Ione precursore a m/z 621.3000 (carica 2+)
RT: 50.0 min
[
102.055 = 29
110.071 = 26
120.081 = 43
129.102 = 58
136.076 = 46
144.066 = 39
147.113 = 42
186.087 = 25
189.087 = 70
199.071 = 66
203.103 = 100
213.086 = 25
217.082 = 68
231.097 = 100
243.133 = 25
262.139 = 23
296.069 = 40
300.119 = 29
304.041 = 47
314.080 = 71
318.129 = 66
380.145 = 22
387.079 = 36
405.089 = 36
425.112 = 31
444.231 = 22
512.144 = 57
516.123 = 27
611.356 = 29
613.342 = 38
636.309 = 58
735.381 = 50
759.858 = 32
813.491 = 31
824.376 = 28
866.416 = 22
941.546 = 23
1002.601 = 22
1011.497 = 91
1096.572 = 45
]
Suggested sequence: TEDSSSFLIDK, 0.90
Modified residues: none | Formula: C53H84N12O22 | Precursor error: +2.5 ppm | Matched intensity: 33% | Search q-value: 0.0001 | Protein's organism: Homo sapiens | Neutral mass: 1240.585 Da | Residues whose order the peaks leave open: T1-E2, D3-I9
Interpreted peaks: 102.055 -> immonium E, 120.081 -> immonium F, 129.102 -> y1-H2O, 147.113 -> y1, 203.103 -> a2, 213.086 -> b2-H2O, 231.097 -> b2, 262.139 -> y2, 318.129 -> a3, 1011.497 -> y9

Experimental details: The sample comes from Homo sapiens. Protease used: trypsin. MS/MS on Q Exactive, fragmentation by HCD.